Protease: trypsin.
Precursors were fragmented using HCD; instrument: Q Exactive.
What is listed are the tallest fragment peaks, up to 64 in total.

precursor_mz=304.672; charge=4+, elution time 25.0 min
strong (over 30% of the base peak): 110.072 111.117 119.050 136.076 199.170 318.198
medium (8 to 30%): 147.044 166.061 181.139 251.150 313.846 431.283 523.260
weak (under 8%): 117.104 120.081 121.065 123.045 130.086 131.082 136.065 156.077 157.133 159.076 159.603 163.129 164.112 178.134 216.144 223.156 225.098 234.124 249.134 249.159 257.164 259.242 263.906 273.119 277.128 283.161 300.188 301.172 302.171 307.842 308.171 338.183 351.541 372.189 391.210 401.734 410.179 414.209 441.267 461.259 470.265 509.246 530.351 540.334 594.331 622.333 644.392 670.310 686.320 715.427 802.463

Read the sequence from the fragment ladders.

Neutral mass 1214.659 Da (precursor m/z 304.672, 4+).

y ladder, read from the C-terminal end, beginning with water plus a proton (19.018):
y1 181.139: +162.121 = R(+6.02)
y2 318.198: +137.059 = H
y3 431.283: +113.085 = L/I
y4 530.351: +99.068 = V
y5 644.392: +114.041 = N
y6 715.427: +71.035 = A
y7 802.463: +87.036 = S
From the last y ion to the whole peptide (MH+): 413.20 = unidentified residues

For the b series, read from the N-terminus and start from a proton (1.007):
b 414.209: +413.202 = unidentified residues
b 686.320: +272.111 = unidentified residues

What the steps support is <413.202>SANVLHR(+6); they leave the rest open. I and L are not distinguished.

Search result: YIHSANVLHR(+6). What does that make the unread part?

413.202: YIH, 413.206 by calculation
The whole peptide comes to 1214.662 Da, against 1214.659 measured.

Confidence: high, 99%
Peak annotations:
110.072: Imm-H
131.082: int(SA-CO)
136.076: Imm-Y
159.076: int(SA)
159.603: y2²⁺
163.129: y1-H2O
164.112: y1-NH3
181.139: y1
216.144: y3²⁺
223.156: int(IH-CO)
225.098: int(HS)
249.159: a2
251.150: int(IH)
257.164: y4-NH3²⁺
263.906: y9⁴⁺
273.119: int(SAN)
300.188: y2-H2O
301.172: y2-NH3
313.846: y8³⁺
318.198: y2
338.183: int(IHS)
351.541: y9³⁺
372.189: int(SANV)
401.734: y7²⁺
410.179: int(HSAN)
414.209: b3
431.283: y3
461.259: y8-H2O²⁺
470.265: y8²⁺
530.351: y4
644.392: y5
686.320: b6
715.427: y6
802.463: y7